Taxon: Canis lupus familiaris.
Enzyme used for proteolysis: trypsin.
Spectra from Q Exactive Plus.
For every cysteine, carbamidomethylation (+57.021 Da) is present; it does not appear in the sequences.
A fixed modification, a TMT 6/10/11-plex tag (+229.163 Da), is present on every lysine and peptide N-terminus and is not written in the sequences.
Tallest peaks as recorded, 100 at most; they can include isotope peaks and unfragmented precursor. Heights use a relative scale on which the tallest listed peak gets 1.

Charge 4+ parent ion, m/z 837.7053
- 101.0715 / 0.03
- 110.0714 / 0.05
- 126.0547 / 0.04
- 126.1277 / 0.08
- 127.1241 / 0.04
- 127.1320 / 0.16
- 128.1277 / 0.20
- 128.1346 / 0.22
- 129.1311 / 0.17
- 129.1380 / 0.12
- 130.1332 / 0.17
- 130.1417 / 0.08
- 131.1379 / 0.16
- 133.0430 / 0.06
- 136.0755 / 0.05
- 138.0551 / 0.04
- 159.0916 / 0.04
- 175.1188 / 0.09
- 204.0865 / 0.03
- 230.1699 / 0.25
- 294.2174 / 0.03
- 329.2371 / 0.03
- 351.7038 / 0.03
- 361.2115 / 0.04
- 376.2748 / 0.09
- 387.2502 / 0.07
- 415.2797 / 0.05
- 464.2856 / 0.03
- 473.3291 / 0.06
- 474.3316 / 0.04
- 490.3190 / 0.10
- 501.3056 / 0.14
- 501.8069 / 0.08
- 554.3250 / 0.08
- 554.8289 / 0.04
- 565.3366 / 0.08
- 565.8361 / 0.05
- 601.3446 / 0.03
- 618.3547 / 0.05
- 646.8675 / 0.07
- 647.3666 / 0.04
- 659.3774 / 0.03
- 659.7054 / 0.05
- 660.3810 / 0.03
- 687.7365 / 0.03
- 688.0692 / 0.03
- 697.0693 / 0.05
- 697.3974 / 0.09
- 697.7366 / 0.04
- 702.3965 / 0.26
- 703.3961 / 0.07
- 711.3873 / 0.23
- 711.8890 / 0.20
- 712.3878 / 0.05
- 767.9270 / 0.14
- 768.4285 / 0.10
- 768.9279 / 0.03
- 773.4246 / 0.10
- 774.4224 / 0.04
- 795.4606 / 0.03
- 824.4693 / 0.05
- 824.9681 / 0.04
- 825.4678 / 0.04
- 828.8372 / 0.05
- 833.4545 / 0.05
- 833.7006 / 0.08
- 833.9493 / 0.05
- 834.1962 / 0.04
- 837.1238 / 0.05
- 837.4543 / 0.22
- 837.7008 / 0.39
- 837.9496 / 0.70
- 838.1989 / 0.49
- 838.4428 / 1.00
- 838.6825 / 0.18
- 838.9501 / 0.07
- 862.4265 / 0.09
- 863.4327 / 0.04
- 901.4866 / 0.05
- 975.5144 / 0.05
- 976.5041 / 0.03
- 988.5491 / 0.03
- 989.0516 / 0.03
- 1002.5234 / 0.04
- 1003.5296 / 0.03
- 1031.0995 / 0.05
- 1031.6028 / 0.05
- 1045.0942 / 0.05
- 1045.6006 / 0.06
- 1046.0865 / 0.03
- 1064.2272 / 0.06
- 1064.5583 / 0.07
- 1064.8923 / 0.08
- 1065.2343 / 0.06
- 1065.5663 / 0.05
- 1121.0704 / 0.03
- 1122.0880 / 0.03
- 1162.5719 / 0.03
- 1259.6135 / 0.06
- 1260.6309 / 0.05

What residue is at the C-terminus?
R (arginine).

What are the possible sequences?
* KLEYDQTLRPICLPCTQATNQALR | 0.99

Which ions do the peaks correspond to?
101.0715: Imm-Q; 126.1277: reporter ion; 127.1241: reporter ion; 127.1320: reporter ion; 128.1277: reporter ion; 128.1346: reporter ion; 129.1311: reporter ion; 129.1380: reporter ion; 130.1332: reporter ion; 130.1417: reporter ion; 131.1379: reporter ion; 133.0430: Imm-C(cam); 136.0755: Imm-Y; 175.1188: y1+; 230.1699: tag ion; 294.2174: b1++; 351.7038: y6++; 415.2797: b3++; 554.3250: b5++; 554.8289: b5++ 13C; 601.3446: y5+; 618.3547: b6++; 659.3774: b12+++; 697.0693: b13+++; 697.3974: b13+++ 13C; 697.7366: b13+++ 13C2; 702.3965: y6+; 703.3961: y6+ 13C; 773.4246: y7+; 774.4224: y7+ 13C; 833.4545: parent-NH3++++; 833.7006: parent-NH3++++ 13C; 833.9493: parent-NH3++++ 13C2; 834.1962: parent-NH3++++ 13C3; 837.7008: parent++++; 837.9496: parent++++ 13C; 838.1989: parent++++ 13C2; 838.4428: parent++++ 13C3; 901.4866: y8+; 988.5491: b12++; 989.0516: b12++ 13C; 1002.5234: y9+; 1003.5296: y9+ 13C; 1045.0942: b13++; 1045.6006: b13++ 13C; 1121.0704: y19++; 1162.5719: y10+; 1259.6135: y11+

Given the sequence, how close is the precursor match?
Theory gives m/z 837.7047; the error is then +0.8 ppm.

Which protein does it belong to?
Complement factor B (CFB, A0A8C0RS56), residues 614 to 637.

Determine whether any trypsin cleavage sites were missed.
Cleavage did not occur after K1; the total is 1.

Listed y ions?
y1, y5, y6, y7, y8, y9, y10, y11 and y19.